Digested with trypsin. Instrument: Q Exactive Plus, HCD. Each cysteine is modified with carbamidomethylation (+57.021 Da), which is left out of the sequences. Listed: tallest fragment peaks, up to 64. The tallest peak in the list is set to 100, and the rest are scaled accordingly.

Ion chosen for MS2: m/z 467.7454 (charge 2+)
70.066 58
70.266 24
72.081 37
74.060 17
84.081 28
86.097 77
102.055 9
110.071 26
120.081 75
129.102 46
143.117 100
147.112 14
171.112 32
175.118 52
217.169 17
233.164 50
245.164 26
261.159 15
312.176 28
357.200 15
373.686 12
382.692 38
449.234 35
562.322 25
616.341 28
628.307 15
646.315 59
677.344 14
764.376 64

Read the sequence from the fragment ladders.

Precursor record: m/z 467.7454 | charge 2+ | neutral mass 933.476 Da.

From the C-terminus, the y series, with water plus one proton (19.018) as its origin:
y1 175.118: +156.100 = R
y2 312.176: +137.058 = H
y3 449.234: +137.058 = H
y4 562.322: +113.088 = L/I
y5 677.344: +115.022 = D
y6 764.376: +87.032 = S
From the end of the y ladder to the whole peptide (MH+): 170.11 = a mass that would fit A + V, or G + L/I

So far the sequence reads <gap 170.11>SDLHHR, with masses in place of the unread parts. Leu and Ile weigh the same, so both are written L.

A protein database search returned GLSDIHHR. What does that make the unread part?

The gap of 170.11 is GL, calculated 170.106.
Total: 933.478 Da calculated, 933.476 Da from the precursor.

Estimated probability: 99%
Matched peaks: 86.097 -> imm. L/I, 110.071 -> imm. H, 143.117 -> a2, 171.112 -> b2, 175.118 -> y1, 312.176 -> y2, 373.686 -> y6-H2O 2+, 382.692 -> y6 2+, 449.234 -> y3, 562.322 -> y4, 677.344 -> y5, 764.376 -> y6